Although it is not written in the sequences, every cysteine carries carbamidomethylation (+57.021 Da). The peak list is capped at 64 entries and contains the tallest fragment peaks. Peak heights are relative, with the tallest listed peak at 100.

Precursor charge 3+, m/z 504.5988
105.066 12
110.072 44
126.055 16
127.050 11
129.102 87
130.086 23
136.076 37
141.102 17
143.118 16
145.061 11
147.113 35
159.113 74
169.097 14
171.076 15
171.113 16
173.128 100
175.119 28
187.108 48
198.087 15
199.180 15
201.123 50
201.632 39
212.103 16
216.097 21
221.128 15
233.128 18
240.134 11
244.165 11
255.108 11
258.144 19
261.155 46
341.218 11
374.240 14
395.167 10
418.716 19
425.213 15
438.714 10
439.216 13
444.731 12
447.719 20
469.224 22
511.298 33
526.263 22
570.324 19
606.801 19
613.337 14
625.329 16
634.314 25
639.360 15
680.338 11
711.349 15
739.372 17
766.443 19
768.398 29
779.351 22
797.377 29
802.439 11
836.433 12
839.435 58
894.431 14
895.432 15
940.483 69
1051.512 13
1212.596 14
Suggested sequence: VSLGSQTAEQHINK
Confidence: confident, 99%
PTMs: none | Chemical formula: C63H106N20O23 | Calculated monoisotopic mass: 1510.7740 Da | Bond coverage: 10 of 13 | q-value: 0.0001 | Measured neutral mass: 1510.775 Da | Order not fixed by the main ion series: V1-S2, G4-Q6
Marked peaks:
ion	m/z
H immonium	110.072
y1-H2O	129.102
y1-NH3	130.086
y1	147.113
a2	159.113
b2-H2O	169.097
b2	187.108
int(SLG-H2O)	240.134
int(SLG)	258.144
y2	261.155
y3	374.240
int(EQH)	395.167
y4	511.298
y9-NH3^2+	526.263
y11^2+	606.801
y5	639.360
y6	768.398
y7	839.435
y8	940.483
y9-NH3	1051.512
y11	1212.596

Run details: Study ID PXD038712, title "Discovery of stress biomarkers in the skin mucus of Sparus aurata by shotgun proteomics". The sample comes from Sparus aurata. Recorded for this sample: material: skin mucus; treatment: hypoxia. Protease for the digest: trypsin. Acquired on Q Exactive.